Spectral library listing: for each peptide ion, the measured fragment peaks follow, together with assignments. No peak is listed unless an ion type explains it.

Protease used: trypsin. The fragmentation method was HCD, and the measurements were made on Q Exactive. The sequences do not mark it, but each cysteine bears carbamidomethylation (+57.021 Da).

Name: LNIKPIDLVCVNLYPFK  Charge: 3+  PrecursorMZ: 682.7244
{147.113, 0.184} [y1] {183.149, 0.088} [PI-CO internal] {185.165, 0.047} [LV-CO internal] {200.139, 0.122} [a2] {201.123, 0.133} [ID-CO internal]
{211.108, 0.059} [b2-NH3] {211.144, 0.051} [PI internal] {213.160, 0.038} [LV internal] {214.118, 0.112} [VN internal] {217.133, 0.202} [PF-CO internal]
{228.134, 0.460} [b2] {229.119, 0.072} [ID internal] {232.111, 0.235} [VC-CO internal] {233.128, 0.039} [YP-CO internal] {242.186, 0.068} [IK internal]
{245.128, 0.162} [PF internal] {260.106, 0.143} [VC internal] {261.123, 0.045} [YP internal] {276.170, 0.045} [y2-H2O] {294.181, 0.211} [y2]
{326.171, 0.207} [PID internal] {327.202, 0.090} [VNL internal] {341.218, 0.143} [b3] {373.223, 0.067} [y3-H2O] {374.149, 0.216} [CVN internal]
{391.198, 0.048} [NLY internal] {391.233, 1.000} [y3] {397.741, 0.045} [b7^2] {439.255, 0.182} [PIDL internal] {487.233, 0.158} [CVNL internal]
{536.288, 0.039} [y4-H2O] {538.326, 0.096} [PIDLV internal] {554.297, 0.285} [y4] {667.378, 0.066} [y5] {764.396, 0.039} [y6-NH3]
{781.423, 0.242} [y6] {794.476, 0.360} [b7] {880.492, 0.144} [y7] {907.561, 0.298} [b8] {1006.629, 0.126} [b9]
{1040.522, 0.230} [y8]
Confidence: confident